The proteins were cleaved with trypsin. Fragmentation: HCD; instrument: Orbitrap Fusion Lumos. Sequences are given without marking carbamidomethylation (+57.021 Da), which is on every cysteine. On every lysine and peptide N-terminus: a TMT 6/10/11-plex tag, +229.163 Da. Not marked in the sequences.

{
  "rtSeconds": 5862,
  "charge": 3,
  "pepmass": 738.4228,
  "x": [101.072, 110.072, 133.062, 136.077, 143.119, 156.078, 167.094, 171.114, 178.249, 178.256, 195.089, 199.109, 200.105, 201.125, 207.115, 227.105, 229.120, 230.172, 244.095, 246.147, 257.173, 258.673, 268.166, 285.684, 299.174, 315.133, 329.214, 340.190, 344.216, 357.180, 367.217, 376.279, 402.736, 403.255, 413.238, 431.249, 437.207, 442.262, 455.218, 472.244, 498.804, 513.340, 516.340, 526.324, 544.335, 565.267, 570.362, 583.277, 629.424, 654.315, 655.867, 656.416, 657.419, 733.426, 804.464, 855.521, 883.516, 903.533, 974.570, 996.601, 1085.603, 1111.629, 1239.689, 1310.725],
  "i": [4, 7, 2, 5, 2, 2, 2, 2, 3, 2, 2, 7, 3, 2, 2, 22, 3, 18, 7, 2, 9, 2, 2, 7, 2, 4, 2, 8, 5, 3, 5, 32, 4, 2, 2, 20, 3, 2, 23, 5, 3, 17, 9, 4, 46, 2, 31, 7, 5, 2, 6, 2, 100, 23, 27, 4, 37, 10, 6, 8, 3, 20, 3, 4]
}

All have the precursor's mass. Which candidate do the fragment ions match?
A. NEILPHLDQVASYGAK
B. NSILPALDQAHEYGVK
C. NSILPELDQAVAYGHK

C = NSILPELDQAVAYGHK.

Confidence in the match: confident, 99%
Interpreted peaks: y1+ +K = 376.279, y2+ +H = 513.340, y2++ = 257.173, y3+ +G = 570.362, y3++ = 285.684, y4+ +Y = 733.426, y4++ = 367.217, y5+ +A = 804.464, y5++ = 402.736, y6+ +V = 903.533, y7+ +A = 974.570, b1+ +N = 344.216, b2+ +S = 431.249, b3+ +I = 544.335, b4+ +L = 657.419, b6+ +PE = 883.516, b7+ +L = 996.601, b8+ +D = 1111.629, b9+ +Q = 1239.689, b10+ +A = 1310.725, y8-NH3+ = 1085.603, b2-H2O+ = 413.238, b3-H2O+ = 526.324, a2+ = 403.255, a3+ = 516.340, a4+ = 629.424, a6+ = 855.521, internal AV-CO = 143.119, internal GH-CO = 167.094, internal AV = 171.114, internal GH = 195.089, internal PE-CO = 199.109, internal QA = 200.105, internal SI = 201.125, internal PE = 227.105, internal LD = 229.120, internal DQ = 244.095, internal QAV = 299.174, internal DQA = 315.133, internal LPE = 340.190, internal LDQ = 357.180, internal PELD = 455.218, internal PELDQ = 583.277, internal PELDQA = 654.315, Imm-Q = 101.072, Imm-H = 110.072, Imm-Y = 136.077, tag ion = 230.172